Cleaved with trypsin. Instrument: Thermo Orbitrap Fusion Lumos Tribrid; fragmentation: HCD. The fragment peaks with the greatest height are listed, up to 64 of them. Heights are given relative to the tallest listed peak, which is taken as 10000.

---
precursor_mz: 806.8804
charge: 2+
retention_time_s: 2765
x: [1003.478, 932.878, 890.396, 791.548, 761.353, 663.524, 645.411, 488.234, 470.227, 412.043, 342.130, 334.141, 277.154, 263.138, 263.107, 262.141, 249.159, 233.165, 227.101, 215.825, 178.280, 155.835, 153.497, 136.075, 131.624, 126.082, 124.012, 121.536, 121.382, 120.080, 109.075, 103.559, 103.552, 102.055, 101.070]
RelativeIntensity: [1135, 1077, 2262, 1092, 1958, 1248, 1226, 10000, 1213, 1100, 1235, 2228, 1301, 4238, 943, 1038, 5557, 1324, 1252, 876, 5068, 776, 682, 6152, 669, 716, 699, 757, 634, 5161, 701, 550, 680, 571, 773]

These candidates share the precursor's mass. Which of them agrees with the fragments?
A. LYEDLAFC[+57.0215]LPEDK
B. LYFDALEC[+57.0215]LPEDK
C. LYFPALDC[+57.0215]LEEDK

Answer: B
The counts of b and y ions that match are 4 for A, 6 for B and 2 for C.

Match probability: 0.99
Fragment ions:
mz,ion
102.055,imm(E)
120.080,imm(F)
136.075,imm(Y)
227.101,internal PE
249.159,a2
262.141,y2
277.154,b2
334.141,internal FDA
342.130,internal PED
470.227,y4-H2O
488.234,y4
761.353,y6
890.396,y7
1003.478,y8